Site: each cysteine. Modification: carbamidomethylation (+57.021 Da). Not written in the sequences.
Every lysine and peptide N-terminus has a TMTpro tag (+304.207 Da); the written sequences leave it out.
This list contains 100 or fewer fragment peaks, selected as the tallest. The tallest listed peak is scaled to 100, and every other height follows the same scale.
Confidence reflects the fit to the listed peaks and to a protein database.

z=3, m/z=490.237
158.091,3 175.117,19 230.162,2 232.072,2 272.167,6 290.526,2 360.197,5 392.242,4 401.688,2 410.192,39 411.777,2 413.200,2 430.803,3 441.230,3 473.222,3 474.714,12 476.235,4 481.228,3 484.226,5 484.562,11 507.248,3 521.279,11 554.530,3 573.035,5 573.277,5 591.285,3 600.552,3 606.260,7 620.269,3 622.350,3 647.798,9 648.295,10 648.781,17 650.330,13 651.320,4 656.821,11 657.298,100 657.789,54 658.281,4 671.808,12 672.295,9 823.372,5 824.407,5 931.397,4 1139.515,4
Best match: SEEGRDMANR [very strong, 99%]
Calculated monoisotopic mass: 1467.7061 Da; Cleavages seen: 6 of 9; Order not fixed by the main ion series: G4-R5, D6-M7, A8-N9
Peak annotations: y1-NH3 158.091 | y1 175.117 | y3 360.197 | b1 392.242 | y7++ 410.192 | y4-H2O 473.222 | y8++ 474.714 | b6-NH3++ 481.228 | precursor-NH3+++ 484.562 | b2 521.279 | y5 606.260 | b9++ 647.798 | b9++ M+1 648.295 | b3 650.330 | y8-NH3 931.397

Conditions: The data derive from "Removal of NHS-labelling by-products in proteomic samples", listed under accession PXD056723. Organisms in this study: Homo sapiens and Bos taurus. Conditions of this sample: strain: Expi293; material: cell line tryptic peptides; treatment: Tris quench. The peptides result from digestion with trypsin. Recorded with HCD fragmentation (instrument: Orbitrap Ascend).